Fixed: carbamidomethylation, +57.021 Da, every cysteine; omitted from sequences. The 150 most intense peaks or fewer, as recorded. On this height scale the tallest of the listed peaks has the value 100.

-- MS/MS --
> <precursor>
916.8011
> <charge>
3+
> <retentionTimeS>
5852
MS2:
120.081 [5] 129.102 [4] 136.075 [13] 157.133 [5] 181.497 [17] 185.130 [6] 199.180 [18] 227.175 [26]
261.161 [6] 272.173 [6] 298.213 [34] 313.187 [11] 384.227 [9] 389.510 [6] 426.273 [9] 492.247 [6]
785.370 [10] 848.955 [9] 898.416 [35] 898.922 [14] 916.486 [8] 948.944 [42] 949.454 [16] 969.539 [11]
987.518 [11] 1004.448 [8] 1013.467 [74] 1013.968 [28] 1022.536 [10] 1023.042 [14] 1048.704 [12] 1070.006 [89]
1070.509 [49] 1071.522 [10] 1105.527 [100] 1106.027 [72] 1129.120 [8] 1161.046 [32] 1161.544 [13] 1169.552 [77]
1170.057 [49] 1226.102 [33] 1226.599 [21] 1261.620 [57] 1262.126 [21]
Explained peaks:
immonium Y	136.075
LA-CO internal	157.133
LA internal	185.130
a2+	199.180
b2+	227.175
b3+	298.213
ALQ internal	313.187
ALQA internal	384.227
LALQ internal	426.273
y13++	785.370
y15++	898.416
y15++ M+1	898.922
y16++	948.944
y17-H2O++	1004.448
y17++	1013.467
y17++ M+1	1013.968
y18++	1070.006
y18++ M+1	1070.509
y19++	1105.527
y19++ M+1	1106.027
y20-NH3++	1161.046
y20-NH3++ M+1	1161.544
y20++	1169.552
y20++ M+1	1170.057
y21++	1226.102
y21++ M+1	1226.599
y22++	1261.620
y22++ M+1	1262.126
ID: LLALQAIETPEYREMEEQLSAASR (good)
Modifications: none; Chemical formula: C118H194N32O41S; Theoretical neutral mass: 2747.3800 Da; Precursor mass error: +0.5 ppm

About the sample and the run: Biological source: Toxoplasma gondii ME49. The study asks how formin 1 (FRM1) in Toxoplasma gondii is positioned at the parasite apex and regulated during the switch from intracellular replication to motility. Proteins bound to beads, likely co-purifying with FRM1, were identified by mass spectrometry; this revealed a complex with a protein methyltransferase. Sample details: strain: ME49; extract: in-gel tryptic digest. Digested with trypsin. Which instrument? Orbitrap Eclipse.